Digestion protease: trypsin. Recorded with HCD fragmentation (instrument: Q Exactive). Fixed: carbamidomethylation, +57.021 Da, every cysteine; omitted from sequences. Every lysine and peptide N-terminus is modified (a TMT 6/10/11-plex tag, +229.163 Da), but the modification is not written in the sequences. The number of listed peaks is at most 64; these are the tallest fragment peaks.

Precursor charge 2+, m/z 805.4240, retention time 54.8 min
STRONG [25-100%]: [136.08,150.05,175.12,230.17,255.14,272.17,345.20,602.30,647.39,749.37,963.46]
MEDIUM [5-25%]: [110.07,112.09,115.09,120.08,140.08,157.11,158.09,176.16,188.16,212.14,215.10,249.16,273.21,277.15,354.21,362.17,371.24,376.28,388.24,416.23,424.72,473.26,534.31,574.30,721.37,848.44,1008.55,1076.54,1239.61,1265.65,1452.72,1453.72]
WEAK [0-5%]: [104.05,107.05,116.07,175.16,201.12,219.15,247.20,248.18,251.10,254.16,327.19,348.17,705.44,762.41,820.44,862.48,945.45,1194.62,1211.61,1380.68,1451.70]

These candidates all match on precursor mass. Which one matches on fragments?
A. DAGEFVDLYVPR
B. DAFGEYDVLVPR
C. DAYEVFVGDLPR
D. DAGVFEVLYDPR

Answer: A
Matched b and y ion counts: 18 for A, 9 for B, 6 for C and 9 for D.

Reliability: 99%
Peak identities:
m/z 112.09: immonium R-17
m/z 120.08: immonium F
m/z 136.08: immonium Y
m/z 157.11: y1-18
m/z 158.09: y1-17
m/z 175.12: y1
m/z 215.10: int VD
m/z 230.17: tag ion
m/z 249.16: int LY-28
m/z 254.16: y2-18
m/z 255.14: y2-17
m/z 272.17: y2
m/z 277.15: int LY
m/z 345.20: b1
m/z 354.21: y3-17
m/z 362.17: int FVD
m/z 371.24: y3
m/z 388.24: a2
m/z 416.23: b2
m/z 473.26: b3
m/z 534.31: y4
m/z 574.30: a4
m/z 602.30: b4
m/z 647.39: y5
m/z 721.37: a5
m/z 749.37: b5
m/z 762.41: y6
m/z 820.44: a6
m/z 848.44: b6
m/z 945.45: b7-18
m/z 963.46: b7
m/z 1008.55: y8
m/z 1076.54: b8
m/z 1194.62: y10
m/z 1211.61: a9
m/z 1239.61: b9
m/z 1265.65: y11